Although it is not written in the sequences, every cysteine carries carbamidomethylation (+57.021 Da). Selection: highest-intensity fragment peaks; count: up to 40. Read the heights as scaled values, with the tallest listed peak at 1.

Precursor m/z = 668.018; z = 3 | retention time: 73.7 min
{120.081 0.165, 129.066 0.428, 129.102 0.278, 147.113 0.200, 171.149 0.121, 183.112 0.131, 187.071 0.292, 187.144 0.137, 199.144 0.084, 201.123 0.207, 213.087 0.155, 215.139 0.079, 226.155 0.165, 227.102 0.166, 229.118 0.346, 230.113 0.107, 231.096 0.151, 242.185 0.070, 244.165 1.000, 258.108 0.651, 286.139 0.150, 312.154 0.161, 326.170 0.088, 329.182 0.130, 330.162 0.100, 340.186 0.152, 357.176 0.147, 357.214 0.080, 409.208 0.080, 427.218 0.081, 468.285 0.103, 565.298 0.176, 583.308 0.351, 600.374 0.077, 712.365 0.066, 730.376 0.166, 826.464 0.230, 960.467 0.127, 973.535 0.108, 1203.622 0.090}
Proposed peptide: AGEVVETLTEFPELKDPK
Confidence in the match: 99%
Other candidates: none close
Modifications: none; Elemental formula: C90H144N20O31; Theoretical neutral mass: 2001.0306 Da; Source protein: V-type ATP synthase alpha chain (atpA, Q73M28); Taxon: Treponema denticola
Marked peaks:
{120.081 0.165 immonium F, 129.066 0.428 b2, 129.102 0.278 y1-H2O, 147.113 0.200 y1, 171.149 0.121 VV-CO internal, 183.112 0.131 none, 187.071 0.292 GE internal, 187.144 0.137 TL-CO internal, 199.144 0.084 VV internal, 201.123 0.207 EV-CO internal, 213.087 0.155 DP internal, 215.139 0.079 TL internal, 226.155 0.165 y2-H2O, 227.102 0.166 PE internal, 229.118 0.346 EV internal, 230.113 0.107 a3, 231.096 0.151 ET internal, 242.185 0.070 LK internal, 244.165 1.000 y2, 258.108 0.651 b3, 286.139 0.150 GEV internal, 312.154 0.161 none, 326.170 0.088 none, 329.182 0.130 a4, 330.162 0.100 none, 340.186 0.152 PEL internal, 357.176 0.147 b4, 357.214 0.080 LKD internal, 409.208 0.080 none, 427.218 0.081 none, 468.285 0.103 none, 565.298 0.176 none, 583.308 0.351 PELKD internal, 600.374 0.077 y5, 712.365 0.066 none, 730.376 0.166 none, 826.464 0.230 y7, 960.467 0.127 none, 973.535 0.108 y8, 1203.622 0.090 y10}

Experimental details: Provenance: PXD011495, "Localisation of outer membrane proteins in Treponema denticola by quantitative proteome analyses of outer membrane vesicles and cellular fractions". This one is from Treponema denticola ATCC 35405. Sample details: strain: ATCC 35405. The proteins were cleaved with trypsin. The instrument was Q Exactive.